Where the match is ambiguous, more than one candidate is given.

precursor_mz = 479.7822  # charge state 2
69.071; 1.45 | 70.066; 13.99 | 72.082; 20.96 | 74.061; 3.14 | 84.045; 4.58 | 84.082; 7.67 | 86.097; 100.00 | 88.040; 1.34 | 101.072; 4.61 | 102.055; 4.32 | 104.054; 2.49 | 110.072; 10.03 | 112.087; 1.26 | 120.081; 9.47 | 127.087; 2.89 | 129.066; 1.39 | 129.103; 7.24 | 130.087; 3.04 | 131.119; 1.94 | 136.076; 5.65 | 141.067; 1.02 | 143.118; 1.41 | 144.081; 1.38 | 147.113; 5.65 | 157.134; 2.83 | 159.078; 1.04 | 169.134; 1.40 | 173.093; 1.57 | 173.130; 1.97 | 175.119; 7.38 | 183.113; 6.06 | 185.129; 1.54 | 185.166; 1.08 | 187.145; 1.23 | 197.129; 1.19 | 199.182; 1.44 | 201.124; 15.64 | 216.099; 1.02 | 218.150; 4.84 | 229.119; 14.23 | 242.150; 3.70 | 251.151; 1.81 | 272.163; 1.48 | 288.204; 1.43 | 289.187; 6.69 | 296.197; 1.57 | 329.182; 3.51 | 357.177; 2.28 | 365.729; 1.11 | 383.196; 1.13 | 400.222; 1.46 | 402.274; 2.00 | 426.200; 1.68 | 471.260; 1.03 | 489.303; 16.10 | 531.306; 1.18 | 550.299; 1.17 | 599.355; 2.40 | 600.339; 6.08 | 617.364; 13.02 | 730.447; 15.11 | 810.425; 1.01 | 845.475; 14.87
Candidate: LDIQSIAAK
How sure: confident
Molecular formula: C42H75N11O14; Calculated monoisotopic mass: 957.5495 Da; Cleavages seen: 8 of 8; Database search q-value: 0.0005; Taxon: Enterobacter cloacae; Neutral mass: 957.550 Da; Order not shown by the fragments: none
Peak assignments:
84.045  Imm-Q-NH3
84.082  Imm-K-NH3
86.097  Imm-L/I
88.040  Imm-D
101.072  Imm-Q
129.103  y1-H2O
130.087  y1-NH3
147.113  y1
157.134  int. IA-CO
185.129  int. IA
201.124  a2
216.099  int. QS
218.150  y2
229.119  b2
242.150  int. IQ
272.163  y3-NH3
289.187  y3
329.182  int. IQS
357.177  int. DIQ
365.729  y7++
400.222  int. QSIA
402.274  y4
489.303  y5
599.355  y6-H2O
600.339  y6-NH3
617.364  y6
730.447  y7
845.475  y8

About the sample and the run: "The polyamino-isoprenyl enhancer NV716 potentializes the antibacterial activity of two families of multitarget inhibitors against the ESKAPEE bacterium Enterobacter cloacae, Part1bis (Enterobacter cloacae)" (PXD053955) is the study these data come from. Sample origin: Enterobacter cloacae. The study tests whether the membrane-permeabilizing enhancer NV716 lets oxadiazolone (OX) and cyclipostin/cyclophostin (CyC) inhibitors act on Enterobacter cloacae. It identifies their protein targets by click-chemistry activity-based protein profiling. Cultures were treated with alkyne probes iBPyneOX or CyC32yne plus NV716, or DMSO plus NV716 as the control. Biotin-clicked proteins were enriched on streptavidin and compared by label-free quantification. Recorded for this sample: strain: ATCC 23355; material: cell lysate; extract: streptavidin enrichment of click-labelled proteins. Proteolysis was carried out with trypsin. Measurements were performed with Q Exactive Plus as the instrument. Fragments with a clear isotope pattern were recalculated as singly charged ions.